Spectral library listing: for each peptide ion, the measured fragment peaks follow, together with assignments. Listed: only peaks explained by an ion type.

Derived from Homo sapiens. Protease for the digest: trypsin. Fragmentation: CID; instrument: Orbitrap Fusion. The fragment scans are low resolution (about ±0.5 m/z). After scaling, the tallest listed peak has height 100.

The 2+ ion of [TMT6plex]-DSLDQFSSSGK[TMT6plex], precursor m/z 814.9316
345.22: 16.02 = b1
376.25: 7.52 = y1
404.26: 3.98 = a2
432.26: 11.63 = b2
517.36: 5.18 = a3
520.35: 7.78 = y3
545.29: 8.77 = b3
607.38: 11.07 = y4
660.30: 100.00 = b4
661.35: 10.46 = b4+i
694.46: 26.93 = y5
760.27: 5.08 = a5
788.26: 33.67 = b5
805.64: 20.78 = p-H2O²⁺
841.28: 15.64 = y6
935.48: 17.85 = b6
969.28: 58.35 = y7
970.39: 9.70 = y7+i
1197.43: 6.76 = y9
1284.46: 18.60 = y10
1285.36: 5.45 = y10+i
Match confidence: confident

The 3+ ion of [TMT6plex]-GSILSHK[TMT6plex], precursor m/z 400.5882
287.10: 2.89 = b1
301.10: 9.47 = b4²⁺ or y3²⁺
374.41: 22.28 = b2
375.36: 7.04 = b2+i
376.24: 11.29 = y1
394.69: 100.00 = p-H2O³⁺
487.29: 4.27 = b3
513.34: 4.22 = y2
Match confidence: confident

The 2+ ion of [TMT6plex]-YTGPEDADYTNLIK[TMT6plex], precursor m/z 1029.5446
376.29: 32.80 = y1
393.17: 20.65 = b1
489.40: 15.05 = y2
494.21: 21.86 = b2
716.38: 14.11 = y4
777.24: 33.39 = b5
892.27: 100.00 = b6
893.24: 71.80 = b6+i
963.15: 32.55 = b7
964.33: 18.23 = b7+i
980.38: 81.80 = y6
981.44: 57.20 = y6+i
1060.31: 14.01 = b8-H2O
1078.09: 65.16 = b8
1079.16: 55.19 = b8+i
1166.29: 57.83 = y8
Match confidence: confident

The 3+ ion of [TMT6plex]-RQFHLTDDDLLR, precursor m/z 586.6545
399.82: 35.13 = b4²⁺
401.28: 35.33 = y3
480.91: 45.71 = y8²⁺
516.42: 43.28 = y4
564.57: 76.44 = b7²⁺
580.90: 29.87 = p-H2O³⁺
621.91: 41.60 = b8²⁺
631.20: 19.99 = y5
679.42: 100.00 = b9²⁺
736.15: 20.82 = b10²⁺
746.12: 7.59 = y6
792.53: 22.81 = b11²⁺
847.24: 21.23 = y7
960.37: 37.79 = y8
Match confidence: confident

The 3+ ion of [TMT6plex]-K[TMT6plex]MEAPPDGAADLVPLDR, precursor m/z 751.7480
424.43: 32.45 = b3²⁺
459.96: 21.31 = b4²⁺
500.28: 14.90 = y4
614.44: 100.00 = b7²⁺
642.97: 11.87 = b8²⁺
668.44: 56.01 = y13²⁺
678.62: 23.45 = b9²⁺
712.27: 24.01 = y6
713.32: 7.96 = y6+i
714.01: 11.66 = b10²⁺
718.52: 6.39 = b2
771.48: 49.85 = b11²⁺
827.42: 20.42 = y7
847.30: 13.81 = b3
848.32: 7.53 = b3+i
877.55: 25.22 = b13²⁺
890.36: 7.52 = a4
898.17: 9.17 = y8
918.31: 27.27 = b4
919.47: 10.81 = b4+i
1026.21: 34.23 = y10
1027.39: 15.86 = y10+i
1040.18: 15.12 = b16²⁺
1238.32: 9.35 = y12
1335.49: 6.86 = y13
Match confidence: confident

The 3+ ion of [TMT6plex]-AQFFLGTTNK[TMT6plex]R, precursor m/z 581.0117
301.30: 10.44 = b1
418.76: 5.80 = b5²⁺
509.97: 9.60 = y7²⁺
548.43: 33.41 = b8²⁺
575.20: 28.08 = p-H2O³⁺
657.31: 22.44 = y9²⁺
721.20: 48.74 = y10²⁺
723.30: 55.33 = b4
724.47: 11.15 = b4+i
730.38: 14.65 = y4-NH3
784.22: 100.00 = b10²⁺
836.30: 18.71 = b5
905.34: 10.97 = y6
1018.40: 5.59 = y7
Match confidence: confident